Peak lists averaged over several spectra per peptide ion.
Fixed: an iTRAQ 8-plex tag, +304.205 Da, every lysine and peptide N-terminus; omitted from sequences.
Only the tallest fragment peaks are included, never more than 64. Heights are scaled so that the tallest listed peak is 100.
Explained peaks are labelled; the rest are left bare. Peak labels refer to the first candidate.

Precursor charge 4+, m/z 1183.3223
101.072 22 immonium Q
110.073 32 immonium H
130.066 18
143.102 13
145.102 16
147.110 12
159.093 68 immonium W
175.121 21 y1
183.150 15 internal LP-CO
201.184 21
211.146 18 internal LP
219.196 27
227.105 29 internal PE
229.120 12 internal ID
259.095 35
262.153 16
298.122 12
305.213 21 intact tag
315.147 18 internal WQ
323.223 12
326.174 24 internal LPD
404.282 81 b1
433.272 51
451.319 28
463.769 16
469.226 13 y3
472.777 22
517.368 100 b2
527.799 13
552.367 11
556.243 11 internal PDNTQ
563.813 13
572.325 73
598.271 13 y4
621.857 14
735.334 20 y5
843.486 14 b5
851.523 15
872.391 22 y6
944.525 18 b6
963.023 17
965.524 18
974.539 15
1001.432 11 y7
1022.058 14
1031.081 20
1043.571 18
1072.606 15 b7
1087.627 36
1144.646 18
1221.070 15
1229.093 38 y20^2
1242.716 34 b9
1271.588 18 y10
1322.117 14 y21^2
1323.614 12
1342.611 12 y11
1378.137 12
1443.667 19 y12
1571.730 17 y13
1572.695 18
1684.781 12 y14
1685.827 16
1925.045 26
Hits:
#1 VLPDNTQAVIDESSWQWPEVFNWLQTAGNVEHHEMYR (prob. 99%)
Modified residues: only the fixed ones
Matched intensity: 52%
From protein: Phosphoribosylformylglycinamidine cyclo-ligase (purM, P08178)
Protein positions: 260-296
Protein's organism: Escherichia coli

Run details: The sample material stems from Escherichia coli. The data were collected using HCD fragmentation.